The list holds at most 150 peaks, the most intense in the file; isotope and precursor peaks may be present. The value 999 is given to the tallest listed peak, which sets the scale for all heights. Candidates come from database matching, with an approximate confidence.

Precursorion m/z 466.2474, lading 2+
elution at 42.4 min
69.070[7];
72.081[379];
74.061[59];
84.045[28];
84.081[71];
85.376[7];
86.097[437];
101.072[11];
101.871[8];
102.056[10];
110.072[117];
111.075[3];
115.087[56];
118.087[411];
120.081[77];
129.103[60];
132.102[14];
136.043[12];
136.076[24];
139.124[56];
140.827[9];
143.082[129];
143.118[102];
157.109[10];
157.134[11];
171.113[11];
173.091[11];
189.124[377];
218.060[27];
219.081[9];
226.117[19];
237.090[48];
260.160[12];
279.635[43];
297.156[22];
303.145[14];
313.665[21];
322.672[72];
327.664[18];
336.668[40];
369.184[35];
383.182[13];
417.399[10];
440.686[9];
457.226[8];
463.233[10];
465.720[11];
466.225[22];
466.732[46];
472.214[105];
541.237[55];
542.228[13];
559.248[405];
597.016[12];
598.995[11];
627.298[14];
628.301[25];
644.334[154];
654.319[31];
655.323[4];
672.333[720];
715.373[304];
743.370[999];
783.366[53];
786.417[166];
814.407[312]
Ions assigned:
118.087 y1 +V
189.124 y2 +A
260.160 y3 +A
472.214 b4
559.248 b5 +S
672.333 b6 +I
336.668 b6++
743.370 b7 +A
814.407 b8 +A
171.113 y2-H2O
541.237 b5-H2O
654.319 b6-H2O
327.664 b6-H2O++
644.334 a6
715.373 a7
786.417 a8
115.087 int(AA-CO)
143.082 int(AA)
72.081 V immonium
84.045 E-H2O immonium
86.097 L/I immonium
102.056 E immonium
655.323 b6-H2O M+1
Top hit: READSIAAV
Confidence in the match: 0.95
Lower-ranked matches: DRAESIAGL, probability 0.05
The fragments do not clearly separate these candidates.
Monoisotopic mass: 930.4771 Da
Share of listed intensity explained: 81%
Bond coverage: 5 of 8
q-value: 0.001
Protein: Ecotropic viral integration site 5 protein homolog (EVI5, O60447)
Position in protein: 653-661
Protein's organism: Homo sapiens

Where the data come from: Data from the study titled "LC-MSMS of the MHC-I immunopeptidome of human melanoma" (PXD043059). The sample was taken from Homo sapiens. The spectra come from peptides that were not subjected to protease digestion. Analysis was carried out on orbitrap.